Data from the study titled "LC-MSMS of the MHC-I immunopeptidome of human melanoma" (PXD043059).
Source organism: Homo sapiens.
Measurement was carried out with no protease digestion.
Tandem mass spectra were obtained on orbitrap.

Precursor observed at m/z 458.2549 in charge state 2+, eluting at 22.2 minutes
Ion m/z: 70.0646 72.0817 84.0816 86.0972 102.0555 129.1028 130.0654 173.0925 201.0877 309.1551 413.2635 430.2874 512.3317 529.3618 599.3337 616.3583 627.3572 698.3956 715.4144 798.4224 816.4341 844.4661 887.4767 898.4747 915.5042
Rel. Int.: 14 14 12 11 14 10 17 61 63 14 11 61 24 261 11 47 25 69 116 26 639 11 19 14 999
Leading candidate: AEADVRRV
How sure: 99%
PTMs: none
Chemical formula: C37H66N14O13
Error: +2.0 ppm
Bonds covered: 5 of 7
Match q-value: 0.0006
Source protein: TGF-beta-activated kinase 1 and MAP3K7-binding protein 1 (TAB1, Q15750)
Species: Homo sapiens
Measured neutral mass: 914.495 Da
Order not fixed by the main ion series: A3-D4
Assignments:
ion	m/z
imm V	72.0817
imm E	102.0555
a2	173.0925
b2	201.0877
y3-NH3	413.2635
y3	430.2874
y4-NH3	512.3317
y4	529.3618
y5-NH3	627.3572
y6-NH3	698.3956
y6	715.4144
b7	798.4224
y7	844.4661
prec	915.5042